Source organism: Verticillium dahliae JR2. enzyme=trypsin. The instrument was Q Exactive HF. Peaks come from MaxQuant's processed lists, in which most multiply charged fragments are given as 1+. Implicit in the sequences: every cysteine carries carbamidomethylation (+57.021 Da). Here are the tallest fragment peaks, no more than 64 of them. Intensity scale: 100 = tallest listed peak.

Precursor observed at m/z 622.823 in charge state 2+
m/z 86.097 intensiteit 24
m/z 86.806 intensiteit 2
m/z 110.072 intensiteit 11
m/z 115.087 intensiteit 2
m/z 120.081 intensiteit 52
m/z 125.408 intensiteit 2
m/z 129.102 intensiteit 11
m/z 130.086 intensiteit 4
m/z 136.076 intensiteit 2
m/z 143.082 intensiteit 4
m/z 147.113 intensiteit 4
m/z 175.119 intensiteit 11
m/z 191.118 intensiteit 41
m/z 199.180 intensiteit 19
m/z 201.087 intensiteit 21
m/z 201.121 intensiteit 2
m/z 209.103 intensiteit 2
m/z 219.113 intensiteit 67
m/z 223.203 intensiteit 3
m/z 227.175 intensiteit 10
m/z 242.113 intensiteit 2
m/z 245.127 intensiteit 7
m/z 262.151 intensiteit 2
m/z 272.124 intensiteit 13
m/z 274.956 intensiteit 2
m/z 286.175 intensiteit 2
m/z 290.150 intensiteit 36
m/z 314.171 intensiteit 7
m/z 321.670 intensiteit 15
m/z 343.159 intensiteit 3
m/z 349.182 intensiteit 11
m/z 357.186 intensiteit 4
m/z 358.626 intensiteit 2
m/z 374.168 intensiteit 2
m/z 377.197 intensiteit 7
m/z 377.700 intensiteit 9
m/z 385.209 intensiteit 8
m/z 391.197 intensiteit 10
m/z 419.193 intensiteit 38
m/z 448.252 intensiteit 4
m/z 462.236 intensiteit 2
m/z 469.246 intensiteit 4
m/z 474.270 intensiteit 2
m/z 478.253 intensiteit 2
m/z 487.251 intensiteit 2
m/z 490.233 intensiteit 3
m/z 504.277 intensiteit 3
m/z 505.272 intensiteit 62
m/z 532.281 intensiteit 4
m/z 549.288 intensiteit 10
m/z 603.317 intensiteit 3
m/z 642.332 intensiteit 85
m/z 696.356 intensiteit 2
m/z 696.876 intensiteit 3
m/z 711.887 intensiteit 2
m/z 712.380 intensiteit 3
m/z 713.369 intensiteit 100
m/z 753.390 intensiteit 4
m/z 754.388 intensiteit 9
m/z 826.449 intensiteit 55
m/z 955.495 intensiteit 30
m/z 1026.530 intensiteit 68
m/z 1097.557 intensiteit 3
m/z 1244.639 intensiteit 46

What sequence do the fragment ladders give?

The 2+ precursor ion, m/z 622.823, has neutral mass 1243.631 Da.

The y ladder begins at 19.018 (water plus a proton) and is read from the C-terminus:
y1 175.119: +156.101 = R
y2 262.151: +87.032 = S
y3 349.182: +87.031 = S
y4 448.252: +99.070 = V
y5 505.272: +57.020 = G
y6 642.332: +137.060 = H
y7 713.369: +71.037 = A
y8 826.449: +113.080 = L/I
y9 955.495: +129.046 = E
y10 1026.530: +71.035 = A
y11 1097.557: +71.027 = A
Mass difference, last y ion to MH+: 147.08 = F

Take a proton (1.007) as the start and read the b series from the N-terminus:
b2 219.113: +218.106 = possibly A + F (order not shown)
b3 290.150: +71.037 = A
b4 419.193: +129.043 = E
b5 532.281: +113.088 = L/I
b6 603.317: +71.036 = A

Calculated mass 1243.631 Da; matched peptide FAAEIAHGVSSR. These steps cannot tell L from I.

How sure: 0.99
Labelled peaks: 86.097 -> imm L/I; 110.072 -> imm H; 115.087 -> internal AA-CO; 120.081 -> imm F; 143.082 -> internal AA; 175.119 -> y1; 191.118 -> a2; 201.087 -> internal AE; 209.103 -> internal AH; 219.113 -> b2; 245.127 -> y2-NH3; 262.151 -> y2; 272.124 -> internal AAE; 290.150 -> b3; 314.171 -> internal AEI; 321.670 -> y6^2; 349.182 -> y3; 357.186 -> y7^2; 385.209 -> internal AAEI; 391.197 -> a4; 419.193 -> b4; 448.252 -> y4; 469.246 -> y9-H2O^2; 478.253 -> y9^2; 505.272 -> y5; 532.281 -> b5; 549.288 -> y11^2; 603.317 -> b6; 642.332 -> y6; 713.369 -> y7; 826.449 -> y8; 955.495 -> y9; 1026.530 -> y10; 1097.557 -> y11; 1244.639 -> prec